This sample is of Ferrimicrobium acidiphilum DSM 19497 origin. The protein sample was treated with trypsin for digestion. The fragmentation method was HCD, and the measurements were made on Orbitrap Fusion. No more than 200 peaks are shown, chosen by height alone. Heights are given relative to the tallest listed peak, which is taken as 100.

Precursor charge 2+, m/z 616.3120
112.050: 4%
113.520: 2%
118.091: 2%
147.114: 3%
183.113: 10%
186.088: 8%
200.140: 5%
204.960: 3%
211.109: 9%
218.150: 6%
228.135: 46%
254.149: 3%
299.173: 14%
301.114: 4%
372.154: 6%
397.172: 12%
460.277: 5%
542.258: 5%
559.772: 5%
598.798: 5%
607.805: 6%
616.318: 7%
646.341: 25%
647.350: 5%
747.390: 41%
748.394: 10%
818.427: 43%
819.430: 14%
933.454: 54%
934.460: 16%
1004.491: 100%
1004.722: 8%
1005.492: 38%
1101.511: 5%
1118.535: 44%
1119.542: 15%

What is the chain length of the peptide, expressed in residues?
12 residues in total.

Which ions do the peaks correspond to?
147.114,y1
218.150,y2
460.277,y4
646.341,y6
747.390,y7
818.427,y8
933.454,y9
1004.491,y10
1118.535,y11
559.772,y11^2
228.135,b2
299.173,b3
1101.511,y11-17
211.109,b2-17
397.172,b4-17
200.140,a2
607.805,p-17^2
186.088,NA internal
301.114,NAD internal
372.154,NADA internal
647.350,y6+i
748.394,y7+i
819.430,y8+i
934.460,y9+i
1005.492,y10+i
1119.542,y11+i

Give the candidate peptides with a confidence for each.
INADATGEELAK
Certainty: high, 99%

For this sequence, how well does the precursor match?
From the calculated m/z, 616.3119, an error of +0.2 ppm follows.

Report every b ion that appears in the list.
b2 and b3.

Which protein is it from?
Crotonyl-CoA reductase (ccr, A0A0D8FTF6), residues 9 to 20.